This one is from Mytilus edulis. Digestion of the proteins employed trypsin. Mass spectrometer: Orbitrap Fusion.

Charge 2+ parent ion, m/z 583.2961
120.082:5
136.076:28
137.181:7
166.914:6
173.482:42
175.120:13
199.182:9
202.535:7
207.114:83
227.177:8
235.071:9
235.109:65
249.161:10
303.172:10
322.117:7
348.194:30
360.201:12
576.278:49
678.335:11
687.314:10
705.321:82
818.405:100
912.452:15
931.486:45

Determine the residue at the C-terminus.
R, arginine.

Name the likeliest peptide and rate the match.
AYILESEGQR
Assignment confidence: 99%
Competing matches: none close

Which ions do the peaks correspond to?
{"imm Y": 136.076, "y1": 175.120, "IL-CO internal": 199.182, "a2": 207.114, "IL internal": 227.177, "b2": 235.109, "b3": 348.194, "y3": 360.201, "y5": 576.278, "y6-H2O": 687.314, "y6": 705.321, "y7": 818.405, "y8": 931.486}

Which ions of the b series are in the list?
b2 and b3.